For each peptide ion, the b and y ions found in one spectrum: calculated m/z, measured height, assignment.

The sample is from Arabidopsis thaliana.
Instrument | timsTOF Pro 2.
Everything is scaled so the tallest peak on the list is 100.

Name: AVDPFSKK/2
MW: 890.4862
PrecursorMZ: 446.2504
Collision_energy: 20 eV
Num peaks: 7
275.21 100 y2
286.14 59 b3
362.24 62 y3
509.31 62 y4
606.36 81 y5
721.39 77 y6
820.46 32 y7

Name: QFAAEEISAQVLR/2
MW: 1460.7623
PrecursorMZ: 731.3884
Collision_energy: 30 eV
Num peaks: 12
347.17 93 b3
418.21 97 b4
515.33 52 y4
547.25 50 b5
586.37 50 y5
673.40 100 y6
676.29 99 b6
786.48 40 y7
915.53 53 y8
1044.57 56 y9
1115.61 22 y10
1186.64 21 y11

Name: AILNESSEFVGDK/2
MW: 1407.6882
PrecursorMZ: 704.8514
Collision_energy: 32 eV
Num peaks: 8
319.16 82 y3
541.30 88 b5
565.30 59 y5
694.34 65 y6
868.40 73 y8
997.45 53 y9
1111.49 100 y10
1224.57 55 y11

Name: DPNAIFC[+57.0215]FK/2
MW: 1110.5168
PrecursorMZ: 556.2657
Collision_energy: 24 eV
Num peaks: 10
327.13 47 b3
398.17 49 b4
454.21 50 y3
511.25 100 b5
601.28 80 y4
714.36 75 y5
785.40 68 y6
899.44 74 y7
965.42 70 b8
996.50 55 y8

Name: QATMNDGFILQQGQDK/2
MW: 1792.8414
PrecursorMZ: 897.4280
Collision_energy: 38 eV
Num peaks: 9
262.14 100 y2
447.22 31 y4
546.23 42 b5
575.28 34 y5
661.26 18 b6
703.34 43 y6
816.42 27 y7
978.43 14 b9
1362.66 21 y12

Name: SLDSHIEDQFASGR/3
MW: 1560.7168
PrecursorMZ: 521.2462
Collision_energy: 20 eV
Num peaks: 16
319.17 10 y3
390.21 23 y4
513.23 46 b9++
537.28 100 y5
540.24 37 b5
580.28 49 y10++
622.28 37 b11++
623.79 33 y11++
653.33 47 b6
681.31 56 y12++
780.36 35 y7
782.37 24 b7
897.39 32 b8
909.41 9 y8
1022.49 43 y9
1025.45 38 b9

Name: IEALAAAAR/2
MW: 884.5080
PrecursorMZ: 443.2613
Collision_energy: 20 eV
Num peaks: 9
243.13 32 b2
314.17 29 b3
317.19 42 y3
388.23 80 y4
459.27 41 y5
572.35 21 y6
643.39 100 y7
711.40 8 b8
772.43 71 y8